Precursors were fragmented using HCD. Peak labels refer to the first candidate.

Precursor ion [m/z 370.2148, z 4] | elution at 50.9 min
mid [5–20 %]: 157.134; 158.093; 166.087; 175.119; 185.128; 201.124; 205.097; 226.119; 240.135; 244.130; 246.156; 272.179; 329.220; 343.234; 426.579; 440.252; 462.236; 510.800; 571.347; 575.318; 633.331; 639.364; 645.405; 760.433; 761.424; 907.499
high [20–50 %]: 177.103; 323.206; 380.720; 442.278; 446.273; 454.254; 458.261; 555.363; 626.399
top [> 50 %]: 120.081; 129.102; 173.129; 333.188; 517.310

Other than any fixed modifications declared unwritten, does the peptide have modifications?
No modifications to list.

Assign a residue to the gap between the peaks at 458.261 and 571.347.
They sit 113.086 apart, and that matches leucine or isoleucine (L/I) (residue mass 113.084).

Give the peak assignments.
y1 +R = 175.119, y2 +A = 246.156, y3 +S = 333.188, y4 +I = 446.273, y5 +A = 517.310, y6 +K = 645.405, y6^2+ = 323.206, y7 +D = 760.433, y7^2+ = 380.720, y8 +F = 907.499, y8^2+ = 454.254, y9^2+ +I = 510.800, y10^2+ +E = 575.318, y11^2+ +K = 639.364, y11^3+ = 426.579, b2 +SI = 201.124, b3 +K = 329.220, b4 +E = 458.261, b5 +I = 571.347, y1-17 = 158.093, b4-18 = 440.252, a2 = 173.129, int. AI-28 = 157.134, int. AI = 185.128, int. DK = 244.130, int. FDKA = 462.236, Imm-F = 120.081

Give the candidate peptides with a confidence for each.
SIKEIFDKAISAR [99%]

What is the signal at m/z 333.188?
At m/z 333.188 the ion is y3, which denotes the last 3 residues (SAR), charge 1+.